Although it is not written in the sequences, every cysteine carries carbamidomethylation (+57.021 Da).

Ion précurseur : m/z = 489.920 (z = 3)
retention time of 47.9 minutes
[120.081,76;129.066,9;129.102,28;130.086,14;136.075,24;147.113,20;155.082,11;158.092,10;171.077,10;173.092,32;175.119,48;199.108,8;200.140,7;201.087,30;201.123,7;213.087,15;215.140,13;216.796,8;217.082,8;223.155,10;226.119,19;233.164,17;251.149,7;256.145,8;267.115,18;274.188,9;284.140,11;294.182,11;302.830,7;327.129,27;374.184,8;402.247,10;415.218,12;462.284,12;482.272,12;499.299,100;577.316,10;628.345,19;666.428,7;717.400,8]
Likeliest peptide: AEITPDNVEPQVR
Confidence: 99%
Modifications: none; Chemical formula: C62H102N18O23; Intensity explained: 43%; Bonds covered: 7 of 12; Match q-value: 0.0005; From protein: 2,3,4,5-tetrahydropyridine-2,6-dicarboxylate N-succinyltransferase (dapD, B4F2D6); Position in protein: 16-28
Assignments:
175.119: y1 +R
274.188: y2 +V
402.247: y3 +Q
499.299: y4 +P
628.345: y5 +E
201.087: b2 +AE
415.218: b4 +IT
158.092: y1-NH3
482.272: y4-NH3
173.092: a2
327.129: int(PDN)

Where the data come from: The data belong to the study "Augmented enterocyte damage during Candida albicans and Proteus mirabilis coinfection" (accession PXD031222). Species listed for the study: Candida albicans and Proteus mirabilis HI4320. Experimental condition: strain: HI4320; medium: KBM cell culture medium; treatment: none (unconditioned medium); time: 5 h. Digest: trypsin. Data acquired on Q Exactive HF.